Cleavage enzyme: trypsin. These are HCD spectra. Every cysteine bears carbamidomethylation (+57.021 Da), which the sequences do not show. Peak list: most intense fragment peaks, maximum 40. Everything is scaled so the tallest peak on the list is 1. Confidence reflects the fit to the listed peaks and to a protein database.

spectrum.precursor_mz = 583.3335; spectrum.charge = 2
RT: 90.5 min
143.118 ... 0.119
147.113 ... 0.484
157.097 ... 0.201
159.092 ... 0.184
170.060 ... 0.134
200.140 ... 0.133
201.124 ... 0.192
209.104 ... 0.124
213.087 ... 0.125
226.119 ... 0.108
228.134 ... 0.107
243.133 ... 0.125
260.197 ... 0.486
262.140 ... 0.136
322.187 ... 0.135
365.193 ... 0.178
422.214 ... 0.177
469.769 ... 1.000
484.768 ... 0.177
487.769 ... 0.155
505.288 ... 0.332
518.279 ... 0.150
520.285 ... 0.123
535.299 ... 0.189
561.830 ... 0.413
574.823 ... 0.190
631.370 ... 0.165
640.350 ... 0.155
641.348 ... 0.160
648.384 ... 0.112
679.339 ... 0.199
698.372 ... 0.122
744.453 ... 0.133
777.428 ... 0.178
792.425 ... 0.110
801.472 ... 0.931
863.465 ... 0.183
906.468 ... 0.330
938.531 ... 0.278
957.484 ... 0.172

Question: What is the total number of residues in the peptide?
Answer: The peptide is 10 residues long.

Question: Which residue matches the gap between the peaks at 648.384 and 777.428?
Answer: Between the peaks lies a gap of 129.044, matching glutamate (E), for which the residue mass is 129.043.

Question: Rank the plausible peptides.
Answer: [Carbamyl]-LAHGLLEELK
Conf.: confident, 99%

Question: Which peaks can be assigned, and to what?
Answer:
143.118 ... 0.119 [?]
147.113 ... 0.484 [y1]
157.097 ... 0.201 [b1]
159.092 ... 0.184 [?]
170.060 ... 0.134 [?]
200.140 ... 0.133 [a2]
201.124 ... 0.192 [?]
209.104 ... 0.124 [internal AH]
213.087 ... 0.125 [?]
226.119 ... 0.108 [?]
228.134 ... 0.107 [b2]
243.133 ... 0.125 [internal LE]
260.197 ... 0.486 [y2]
262.140 ... 0.136 [?]
322.187 ... 0.135 [?]
365.193 ... 0.178 [b3]
422.214 ... 0.177 [b4]
469.769 ... 1.000 [y8++]
484.768 ... 0.177 [?]
487.769 ... 0.155 [?]
505.288 ... 0.332 [y9++]
518.279 ... 0.150 [y4]
520.285 ... 0.123 [?]
535.299 ... 0.189 [b5]
561.830 ... 0.413 [?]
574.823 ... 0.190 [p-NH3++]
631.370 ... 0.165 [y5]
640.350 ... 0.155 [?]
641.348 ... 0.160 [?]
648.384 ... 0.112 [b6]
679.339 ... 0.199 [?]
698.372 ... 0.122 [?]
744.453 ... 0.133 [y6]
777.428 ... 0.178 [b7]
792.425 ... 0.110 [?]
801.472 ... 0.931 [y7]
863.465 ... 0.183 [?]
906.468 ... 0.330 [b8]
938.531 ... 0.278 [y8]
957.484 ... 0.172 [?]